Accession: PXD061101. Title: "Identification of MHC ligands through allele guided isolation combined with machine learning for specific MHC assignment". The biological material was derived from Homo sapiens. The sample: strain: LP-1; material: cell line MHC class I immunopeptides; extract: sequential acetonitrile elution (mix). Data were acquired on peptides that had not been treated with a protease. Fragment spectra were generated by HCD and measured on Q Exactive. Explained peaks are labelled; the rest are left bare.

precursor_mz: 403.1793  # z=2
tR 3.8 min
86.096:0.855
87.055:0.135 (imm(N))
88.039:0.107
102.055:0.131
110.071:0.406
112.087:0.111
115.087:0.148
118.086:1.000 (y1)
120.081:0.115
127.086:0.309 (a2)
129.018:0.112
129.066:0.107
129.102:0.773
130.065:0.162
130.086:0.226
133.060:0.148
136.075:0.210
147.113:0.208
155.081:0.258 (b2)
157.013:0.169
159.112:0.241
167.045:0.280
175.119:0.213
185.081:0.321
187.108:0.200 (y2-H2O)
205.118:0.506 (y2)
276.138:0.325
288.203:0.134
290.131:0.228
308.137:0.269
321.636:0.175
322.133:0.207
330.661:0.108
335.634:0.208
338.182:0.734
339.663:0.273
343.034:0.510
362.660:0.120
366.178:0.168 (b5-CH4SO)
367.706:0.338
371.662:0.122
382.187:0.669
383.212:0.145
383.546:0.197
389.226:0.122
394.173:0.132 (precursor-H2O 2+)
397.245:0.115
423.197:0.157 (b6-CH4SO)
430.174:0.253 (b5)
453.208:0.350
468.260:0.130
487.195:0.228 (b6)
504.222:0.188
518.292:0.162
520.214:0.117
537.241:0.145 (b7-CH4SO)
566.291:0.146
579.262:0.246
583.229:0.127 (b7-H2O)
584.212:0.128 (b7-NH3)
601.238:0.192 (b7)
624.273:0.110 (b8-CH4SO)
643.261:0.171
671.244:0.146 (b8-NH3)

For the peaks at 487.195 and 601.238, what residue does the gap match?
Gap of 114.043 observed, consistent with residue mass 114.043 for asparagine (N).

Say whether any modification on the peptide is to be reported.
Affirmative: oxidation on M3.

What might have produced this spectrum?
GPM[Oxidation]GAGNSV
Match probability: 0.99